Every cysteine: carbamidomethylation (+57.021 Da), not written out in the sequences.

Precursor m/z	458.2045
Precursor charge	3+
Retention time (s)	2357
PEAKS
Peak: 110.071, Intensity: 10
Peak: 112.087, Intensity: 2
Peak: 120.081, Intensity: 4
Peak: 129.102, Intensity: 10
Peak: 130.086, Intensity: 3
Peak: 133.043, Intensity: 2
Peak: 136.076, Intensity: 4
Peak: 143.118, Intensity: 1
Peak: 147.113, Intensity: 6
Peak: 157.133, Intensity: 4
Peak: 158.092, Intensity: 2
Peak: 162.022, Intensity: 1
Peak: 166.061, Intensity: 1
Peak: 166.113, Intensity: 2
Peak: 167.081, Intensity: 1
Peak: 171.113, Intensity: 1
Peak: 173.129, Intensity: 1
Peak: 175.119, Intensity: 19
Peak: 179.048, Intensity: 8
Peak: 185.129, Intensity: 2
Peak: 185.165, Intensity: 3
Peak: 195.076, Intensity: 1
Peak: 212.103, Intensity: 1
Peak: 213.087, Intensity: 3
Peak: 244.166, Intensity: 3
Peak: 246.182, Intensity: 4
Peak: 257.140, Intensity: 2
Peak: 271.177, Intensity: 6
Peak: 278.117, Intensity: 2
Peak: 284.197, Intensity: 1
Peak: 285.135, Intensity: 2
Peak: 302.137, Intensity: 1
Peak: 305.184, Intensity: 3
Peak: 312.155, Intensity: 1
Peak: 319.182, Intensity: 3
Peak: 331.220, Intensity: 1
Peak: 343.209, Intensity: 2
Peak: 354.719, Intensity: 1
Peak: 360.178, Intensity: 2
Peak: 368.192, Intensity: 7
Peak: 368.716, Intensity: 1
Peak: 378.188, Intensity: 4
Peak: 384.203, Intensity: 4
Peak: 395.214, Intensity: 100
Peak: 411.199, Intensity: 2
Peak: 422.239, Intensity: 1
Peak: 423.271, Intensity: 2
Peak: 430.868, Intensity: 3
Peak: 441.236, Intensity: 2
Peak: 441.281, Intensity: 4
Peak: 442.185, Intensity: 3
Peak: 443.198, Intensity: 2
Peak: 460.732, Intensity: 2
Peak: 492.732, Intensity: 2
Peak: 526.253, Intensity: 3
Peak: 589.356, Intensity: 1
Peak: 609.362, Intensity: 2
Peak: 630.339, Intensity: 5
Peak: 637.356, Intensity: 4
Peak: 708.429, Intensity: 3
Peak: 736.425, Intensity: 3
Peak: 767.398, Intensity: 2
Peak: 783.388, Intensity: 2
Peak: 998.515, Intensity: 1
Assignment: QEMVM(ox)EYDRR
Probability correct: 90%
Competing matches: none
Molecular formula: C55H89N17O20S2
Matched intensity: 13%
Bond coverage: 4 of 9
Protein match: Aminotransferase (GQ588_09335, A0A857DJZ7)
Taxon: Dehalobacter restrictus
Matched peaks: 175.119 y1; 136.076 imm. Y; 460.732 y7-CH4SO++; 166.113 y2++; 158.092 y1-NH3; 443.198 y6++; 492.732 y7++; 411.199 y6-CH4SO++; 112.087 imm. R-NH3; 331.220 y2

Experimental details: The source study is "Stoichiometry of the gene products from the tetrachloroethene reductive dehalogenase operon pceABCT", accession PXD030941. The sample analysed here came from Dehalobacter restrictus. enzyme=trypsin. The fragmentation method was HCD, and the measurements were made on Orbitrap Exploris 480.